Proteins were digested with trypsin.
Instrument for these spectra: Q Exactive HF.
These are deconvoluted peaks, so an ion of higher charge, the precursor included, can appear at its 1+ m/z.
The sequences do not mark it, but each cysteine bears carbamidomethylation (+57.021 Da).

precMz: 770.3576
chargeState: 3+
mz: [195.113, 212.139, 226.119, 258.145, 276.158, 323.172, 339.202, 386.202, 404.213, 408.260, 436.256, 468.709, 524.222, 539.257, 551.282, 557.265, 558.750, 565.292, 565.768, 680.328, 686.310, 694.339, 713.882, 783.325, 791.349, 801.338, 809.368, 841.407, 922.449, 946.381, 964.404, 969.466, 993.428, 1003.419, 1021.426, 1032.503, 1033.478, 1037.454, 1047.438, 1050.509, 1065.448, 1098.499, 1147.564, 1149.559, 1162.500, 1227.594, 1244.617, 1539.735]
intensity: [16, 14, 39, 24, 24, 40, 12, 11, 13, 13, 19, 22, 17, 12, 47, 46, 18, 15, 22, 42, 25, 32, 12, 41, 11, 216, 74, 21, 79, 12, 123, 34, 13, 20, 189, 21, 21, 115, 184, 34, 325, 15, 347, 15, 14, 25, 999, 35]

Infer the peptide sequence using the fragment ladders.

The uncharged mass of the precursor at m/z 770.3576 (3+) is 2308.051 Da.

y ladder from the C-terminus, baseline water + proton = 19.018:
y2 276.158: +257.140 = tentatively E + K, or R + T, order unknown
y3 404.213: +128.055 = Q
y4 551.282: +147.069 = F
y5 680.328: +129.046 = E
y6 809.368: +129.040 = E
y7 922.449: +113.081 = L/I
y8 1050.509: +128.060 = Q
y9 1147.564: +97.055 = P
y10 1244.617: +97.053 = P
Gap between the last y ion and the whole peptide (MH+): 1064.44 = a gap, not read here

b ladder, starting at 1.007 for a proton, read from the N-terminus:
b? 557.265: +556.258 = a gap, not read here
b? 686.310: +129.045 = E
b? 801.338: +115.028 = D
b? 964.404: +163.066 = Y
b? 1065.448: +101.044 = T
b? 1162.500: +97.052 = P

What the steps support is [556.258]EDYTPPQLEEFQ[257.140]; they leave the rest open. Each L may be isoleucine.

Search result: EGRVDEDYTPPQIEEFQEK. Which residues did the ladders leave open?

556.258: EGRVD, 556.261 by calculation
257.140: EK, 257.138 by calculation
Calculated mass 2308.050 Da; observed 2308.051 Da.

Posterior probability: 0.99
Fragment matches:
195.113 internal PP
226.119 internal PQ
258.145 y2-H2O
276.158 y2
323.172 internal PPQ
339.202 internal PQI
386.202 y3-H2O
404.213 y3
436.256 internal PPQI
524.222 b9-H2O^2+
539.257 b5-H2O
551.282 y4
557.265 b5
565.768 y9-NH3^2+
680.328 y5
686.310 b6
694.339 internal PPQIEE
783.325 b7-H2O
801.338 b7
809.368 y6
922.449 y7
946.381 b8-H2O
964.404 b8
1032.503 y8-H2O
1033.478 y8-NH3
1037.454 a9
1047.438 b9-H2O
1050.509 y8
1065.448 b9
1147.564 y9
1162.500 b10
1227.594 y10-NH3
1244.617 y10